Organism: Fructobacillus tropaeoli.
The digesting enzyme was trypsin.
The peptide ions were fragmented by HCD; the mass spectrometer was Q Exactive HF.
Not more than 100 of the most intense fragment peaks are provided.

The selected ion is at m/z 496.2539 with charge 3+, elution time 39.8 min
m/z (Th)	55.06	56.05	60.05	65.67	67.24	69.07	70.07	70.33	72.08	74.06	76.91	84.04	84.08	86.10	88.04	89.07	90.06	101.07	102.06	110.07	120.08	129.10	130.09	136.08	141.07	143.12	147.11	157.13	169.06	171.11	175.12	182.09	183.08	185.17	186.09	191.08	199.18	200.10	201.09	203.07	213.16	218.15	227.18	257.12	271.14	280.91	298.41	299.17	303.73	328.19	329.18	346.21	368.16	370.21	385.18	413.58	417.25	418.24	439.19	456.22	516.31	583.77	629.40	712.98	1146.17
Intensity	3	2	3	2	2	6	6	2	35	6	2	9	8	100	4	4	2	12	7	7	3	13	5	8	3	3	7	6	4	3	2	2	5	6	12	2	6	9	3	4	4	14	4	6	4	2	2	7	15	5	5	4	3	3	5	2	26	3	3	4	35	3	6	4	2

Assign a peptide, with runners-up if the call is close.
{"ANAQAESDAIVAQAK": "secure"}

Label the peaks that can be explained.
86.10	imm. L/I
72.08	imm. V
516.31	y5+
417.25	y4+
218.15	y2+
129.10	y1-H2O+
186.09	b2+
101.07	imm. Q
200.10	internal AQ
84.04	imm. E-H2O
84.08	imm. K-NH3
147.11	y1+
299.17	internal VAQ
102.06	imm. E
629.40	y6+
74.06	y1++
185.17	internal IV-CO
257.12	b3+
328.19	y3-H2O+
130.09	y1-NH3+
329.18	y3-NH3+
385.18	b4+
183.08	internal AE-H2O
271.14	internal AQA
203.07	internal SD
169.06	b2-NH3+
88.04	imm. D
346.21	y3+
213.16	internal IV
456.22	b5+
370.21	internal VAQA
201.09	internal AE
368.16	b4-NH3+
143.12	internal VA-CO
60.05	imm. S
171.11	internal VA
439.19	b5-NH3+

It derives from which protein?
Exopolysaccharide export protein/domain GumC/Wzc1 (GumC) (R53137_KAKDMLNK_00104, A0ABN9YNG7), residues 1351 to 1365.

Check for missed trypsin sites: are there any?
It has none.

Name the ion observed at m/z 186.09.
Peak at m/z 186.09, assigned b2+: the first 2 residues (AN), charge 1+.

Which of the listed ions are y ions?
y1, y2, y3, y4, y5 and y6.